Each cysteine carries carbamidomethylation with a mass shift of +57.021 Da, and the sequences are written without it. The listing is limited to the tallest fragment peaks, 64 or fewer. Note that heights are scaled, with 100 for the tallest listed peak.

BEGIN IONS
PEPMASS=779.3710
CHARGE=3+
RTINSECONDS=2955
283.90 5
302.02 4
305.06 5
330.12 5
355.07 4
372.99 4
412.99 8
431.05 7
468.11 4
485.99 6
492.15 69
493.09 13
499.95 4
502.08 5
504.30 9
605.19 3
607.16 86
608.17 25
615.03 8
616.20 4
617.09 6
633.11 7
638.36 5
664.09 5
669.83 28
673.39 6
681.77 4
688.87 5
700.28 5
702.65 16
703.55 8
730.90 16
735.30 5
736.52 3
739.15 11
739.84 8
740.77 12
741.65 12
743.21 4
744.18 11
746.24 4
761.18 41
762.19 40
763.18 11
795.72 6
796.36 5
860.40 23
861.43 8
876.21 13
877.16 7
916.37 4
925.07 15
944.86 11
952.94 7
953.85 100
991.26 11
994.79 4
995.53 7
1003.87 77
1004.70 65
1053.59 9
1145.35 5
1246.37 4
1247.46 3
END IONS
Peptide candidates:
1) DDVTGEELTTRKDDQEETVR	confident
Formula: C93H154N28O42 | Calculated monoisotopic mass: 2335.0775 Da | Error: +5.8 ppm | Intensity explained: 50% | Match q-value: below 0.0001 | Neutral mass: 2335.091 Da | Order not shown by the fragments: R11-K12, E17-R20
Peak identities: 302.02 is a3+ | 330.12 is b3+ | 412.99 is b4-H2O+ | 431.05 is b4+ | 504.30 is y4+ | 617.09 is b6+ | 633.11 is y5+ | 638.36 is y10++ | 669.83 is y17+++ | 673.39 is b12++ | 688.87 is y11++ | 702.65 is y18+++ | 730.90 is b13++ | 739.15 is y12++ | 743.21 is y6-H2O+ | 744.18 is y6-NH3+ | 746.24 is b7+ | 761.18 is y6+ | 795.72 is y13++ | 860.40 is y14++ | 876.21 is y7+ | 877.16 is y7+ iso1 | 925.07 is y15++ | 944.86 is y16-NH3++ or y16-H2O++ | 953.85 is y16++ | 991.26 is y8+ | 1003.87 is y17++ | 1053.59 is y18++

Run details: The biological source of the sample is Escherichia coli. Sample conditions: material: cells. Proteolytic enzyme: trypsin. MS instrument: LTQ Orbitrap Elite | fragmentation: CID. The fragment scans are low resolution (about ±0.5 m/z).